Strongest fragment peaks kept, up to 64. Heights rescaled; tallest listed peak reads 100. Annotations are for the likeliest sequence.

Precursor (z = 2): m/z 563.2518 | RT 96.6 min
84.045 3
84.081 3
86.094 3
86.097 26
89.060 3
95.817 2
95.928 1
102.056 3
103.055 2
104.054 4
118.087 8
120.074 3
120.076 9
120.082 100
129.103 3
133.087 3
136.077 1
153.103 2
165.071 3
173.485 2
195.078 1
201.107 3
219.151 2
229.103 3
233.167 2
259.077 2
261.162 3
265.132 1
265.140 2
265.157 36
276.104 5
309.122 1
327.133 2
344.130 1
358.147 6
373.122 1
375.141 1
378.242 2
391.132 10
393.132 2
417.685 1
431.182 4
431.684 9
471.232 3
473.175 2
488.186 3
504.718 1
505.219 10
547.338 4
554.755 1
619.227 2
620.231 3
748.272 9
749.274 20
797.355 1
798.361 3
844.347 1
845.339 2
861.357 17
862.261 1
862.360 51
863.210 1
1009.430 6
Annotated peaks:
84.05	E-H2O immonium
86.10	L/I immonium
102.06	E immonium
104.05	M immonium
118.09	y1+
120.08	F immonium
201.11	internal-PM-CO
229.10	internal-PM
233.17	internal-IF-CO
259.08	b2-NH3+
261.16	internal-IF
265.16	y2+
276.10	b2+
327.13	b3-CH4SO+
344.13	internal-DPM
358.15	internal-PME
373.12	b3-H2O+
378.24	y3+
391.13	b3+
471.23	internal-PMEI
473.18	internal-DPME
488.19	b4+
619.23	b5+
748.27	b6+
797.36	b7-CH4SO+
861.36	b7+
Best match: M[Oxidation]QDPMEIFV (99%)
Modifications: oxidation on M1 | Molecular formula: C49H76N10O16S2 | Theoretical neutral mass: 1124.4882 Da | Backbone bonds with an ion: 7 of 8 | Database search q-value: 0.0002 | Protein's organism: Homo sapiens | Order taken from the database: M1-Q2

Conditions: The sample originates from Homo sapiens. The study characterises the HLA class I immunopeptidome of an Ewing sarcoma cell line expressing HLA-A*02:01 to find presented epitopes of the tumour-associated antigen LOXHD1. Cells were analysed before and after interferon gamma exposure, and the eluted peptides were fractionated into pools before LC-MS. Experimental condition: run type: fraction series; strain: SK-N-MC expressing HLA-A*02:01; material: cells; health: Ewing sarcoma; treatment: interferon gamma; dose: 100 IU/mL; time: 24 h; extract: HLA class I peptides (bb7.2 immunoprecipitation); fraction: 6. The peptides went into the measurement without being digested by a protease. Acquired on Orbitrap Fusion with HCD.